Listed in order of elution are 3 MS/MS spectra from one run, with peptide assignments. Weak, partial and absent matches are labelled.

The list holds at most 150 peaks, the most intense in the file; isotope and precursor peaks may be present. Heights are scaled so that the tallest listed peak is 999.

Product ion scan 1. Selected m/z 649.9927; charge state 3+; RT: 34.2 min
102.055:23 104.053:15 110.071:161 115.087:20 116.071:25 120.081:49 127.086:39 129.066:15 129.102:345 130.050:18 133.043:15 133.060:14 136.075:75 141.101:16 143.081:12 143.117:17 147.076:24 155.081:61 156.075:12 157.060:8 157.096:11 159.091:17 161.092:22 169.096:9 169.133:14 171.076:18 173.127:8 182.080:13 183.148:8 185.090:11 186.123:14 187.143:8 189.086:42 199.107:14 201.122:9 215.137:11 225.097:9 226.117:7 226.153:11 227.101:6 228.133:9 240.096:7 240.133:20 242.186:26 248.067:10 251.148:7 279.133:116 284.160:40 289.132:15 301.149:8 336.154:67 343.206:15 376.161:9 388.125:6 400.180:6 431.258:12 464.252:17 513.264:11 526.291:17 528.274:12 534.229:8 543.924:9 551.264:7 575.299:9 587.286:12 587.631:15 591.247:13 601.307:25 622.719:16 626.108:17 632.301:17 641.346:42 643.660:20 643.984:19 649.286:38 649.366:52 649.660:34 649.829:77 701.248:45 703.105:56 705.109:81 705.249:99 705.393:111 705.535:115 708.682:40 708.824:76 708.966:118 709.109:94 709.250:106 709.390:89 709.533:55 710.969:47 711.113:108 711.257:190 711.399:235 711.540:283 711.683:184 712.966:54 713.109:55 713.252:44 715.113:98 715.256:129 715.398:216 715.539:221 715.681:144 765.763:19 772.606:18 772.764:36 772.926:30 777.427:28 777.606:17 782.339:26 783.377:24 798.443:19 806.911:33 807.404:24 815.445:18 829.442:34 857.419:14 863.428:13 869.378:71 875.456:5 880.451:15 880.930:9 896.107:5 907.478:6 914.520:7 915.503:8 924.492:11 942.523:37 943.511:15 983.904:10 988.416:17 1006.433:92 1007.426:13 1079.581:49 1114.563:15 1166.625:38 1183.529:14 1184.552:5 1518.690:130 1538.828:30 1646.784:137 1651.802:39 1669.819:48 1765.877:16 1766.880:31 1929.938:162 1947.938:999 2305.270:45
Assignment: STLKGDLNIHSASC(+57.02)KGPY (high, 99%)
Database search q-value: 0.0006
Measured neutral mass: 1946.956 Da
Labelled peaks:
110.071 → imm(H)
133.043 → imm(C(cam))
136.075 → imm(Y)
161.092 → a2
171.076 → b2-18
182.080 → y1
189.086 → b2
279.133 → y2
284.160 → b3-18
301.149 → KGD internal
336.154 → y3
376.161 → SC(+57.02)K internal
400.180 → GDLN internal
464.252 → y4
551.264 → y10-18^2
575.299 → b11-17^2
643.984 → prec-18^3
715.398 → b7
782.339 → y7
806.911 → b15^2
829.442 → b8
869.378 → y8
880.451 → y16^2
942.523 → b9
988.416 → y9-18
1006.433 → y9
1079.581 → b10
1166.625 → b11
1518.690 → y14
1646.784 → y15
1651.802 → b16-18
1669.819 → b16
1766.880 → b17

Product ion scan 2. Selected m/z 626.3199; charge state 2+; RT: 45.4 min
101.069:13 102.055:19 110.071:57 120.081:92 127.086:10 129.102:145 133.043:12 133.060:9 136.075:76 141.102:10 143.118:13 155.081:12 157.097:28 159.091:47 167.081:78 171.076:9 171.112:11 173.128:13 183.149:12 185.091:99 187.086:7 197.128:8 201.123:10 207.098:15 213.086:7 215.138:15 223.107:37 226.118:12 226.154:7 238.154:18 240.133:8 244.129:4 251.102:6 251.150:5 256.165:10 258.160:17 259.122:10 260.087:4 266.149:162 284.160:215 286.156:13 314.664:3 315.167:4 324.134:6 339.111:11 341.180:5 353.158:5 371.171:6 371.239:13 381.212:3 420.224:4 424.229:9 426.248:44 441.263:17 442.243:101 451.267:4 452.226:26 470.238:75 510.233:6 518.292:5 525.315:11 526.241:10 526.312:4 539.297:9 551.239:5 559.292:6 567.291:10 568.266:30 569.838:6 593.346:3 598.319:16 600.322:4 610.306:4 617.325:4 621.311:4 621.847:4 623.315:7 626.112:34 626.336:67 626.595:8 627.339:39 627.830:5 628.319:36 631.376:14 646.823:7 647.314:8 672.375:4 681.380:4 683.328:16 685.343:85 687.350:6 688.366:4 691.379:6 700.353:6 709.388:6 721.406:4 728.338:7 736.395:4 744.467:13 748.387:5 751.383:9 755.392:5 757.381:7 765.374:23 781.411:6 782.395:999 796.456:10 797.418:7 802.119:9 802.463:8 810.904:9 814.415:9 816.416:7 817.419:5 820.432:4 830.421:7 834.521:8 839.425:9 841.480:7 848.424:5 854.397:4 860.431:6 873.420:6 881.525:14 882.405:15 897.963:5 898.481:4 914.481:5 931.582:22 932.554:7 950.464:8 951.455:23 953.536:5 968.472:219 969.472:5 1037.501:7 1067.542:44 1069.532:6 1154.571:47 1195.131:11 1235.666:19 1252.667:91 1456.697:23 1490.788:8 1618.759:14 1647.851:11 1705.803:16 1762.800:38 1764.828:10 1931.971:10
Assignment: PSVWPGPC(+57.02)RPV (high, 99%)
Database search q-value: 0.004
Measured neutral mass: 1250.625 Da
Labelled peaks:
127.086 → PG-28 internal
133.043 → imm(C(cam))
155.081 → PG internal
157.097 → a2
159.091 → imm(W)
167.081 → b2-18
185.091 → b2
197.128 → y2-18
215.138 → y2
256.165 → a3
258.160 → VW-28 internal
266.149 → b3-18
284.160 → b3
286.156 → VW internal
314.664 → y5^2
371.239 → y3
442.243 → a4
452.226 → b4-18
470.238 → b4
539.297 → a5
567.291 → b5
568.266 → PGPC(+57.02)R internal
628.319 → y5
685.343 → y6
765.374 → y7-17
782.395 → y7
951.455 → y8-17
968.472 → y8
969.472 → y8 iso1
1037.501 → b9
1067.542 → y9
1154.571 → y10

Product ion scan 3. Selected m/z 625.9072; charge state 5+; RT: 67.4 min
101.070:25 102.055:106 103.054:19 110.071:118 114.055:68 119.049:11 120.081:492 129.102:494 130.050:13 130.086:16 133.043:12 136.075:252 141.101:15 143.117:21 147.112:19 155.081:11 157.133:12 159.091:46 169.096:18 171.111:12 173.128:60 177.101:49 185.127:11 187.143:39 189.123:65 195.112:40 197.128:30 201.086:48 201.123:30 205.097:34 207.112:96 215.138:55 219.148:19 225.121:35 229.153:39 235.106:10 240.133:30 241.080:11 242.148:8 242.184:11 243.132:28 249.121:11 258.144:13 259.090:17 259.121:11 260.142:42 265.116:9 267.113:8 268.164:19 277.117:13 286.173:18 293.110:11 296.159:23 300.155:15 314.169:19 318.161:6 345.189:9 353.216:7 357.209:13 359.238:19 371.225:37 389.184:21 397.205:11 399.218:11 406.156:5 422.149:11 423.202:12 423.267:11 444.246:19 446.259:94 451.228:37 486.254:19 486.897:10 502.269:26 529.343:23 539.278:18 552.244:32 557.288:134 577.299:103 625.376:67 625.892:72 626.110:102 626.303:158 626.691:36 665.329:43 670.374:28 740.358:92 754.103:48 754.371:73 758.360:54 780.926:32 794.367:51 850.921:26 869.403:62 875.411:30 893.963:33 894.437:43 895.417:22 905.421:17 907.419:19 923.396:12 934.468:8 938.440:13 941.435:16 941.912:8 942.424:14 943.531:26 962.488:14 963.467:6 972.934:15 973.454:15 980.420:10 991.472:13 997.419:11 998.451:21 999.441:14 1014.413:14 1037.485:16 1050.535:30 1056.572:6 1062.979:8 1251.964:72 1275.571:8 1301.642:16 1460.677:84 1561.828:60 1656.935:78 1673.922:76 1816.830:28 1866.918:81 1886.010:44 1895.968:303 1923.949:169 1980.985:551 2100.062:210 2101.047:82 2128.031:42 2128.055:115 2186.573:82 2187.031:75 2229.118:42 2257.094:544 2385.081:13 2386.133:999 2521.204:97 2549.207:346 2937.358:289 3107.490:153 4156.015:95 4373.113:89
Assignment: no peptide assigned
Measured neutral mass: 3124.500 Da

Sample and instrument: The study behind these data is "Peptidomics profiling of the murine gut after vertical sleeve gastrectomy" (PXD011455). Sample: Mus musculus. The study asks whether raised plasma GLP-1 and PYY after bariatric surgery come from changes in gut hormone production. Peptides were profiled in stomach, intestinal regions and pancreas of mice after vertical sleeve gastrectomy or sham surgery. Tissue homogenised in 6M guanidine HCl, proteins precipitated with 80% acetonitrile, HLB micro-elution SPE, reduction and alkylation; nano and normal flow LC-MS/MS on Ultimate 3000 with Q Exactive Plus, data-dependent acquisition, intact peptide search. Experimental condition: extract: 80% acetonitrile supernatant, HLB solid phase extraction, reduced and alkylated peptides. These peptides were analyzed without prior protease digestion.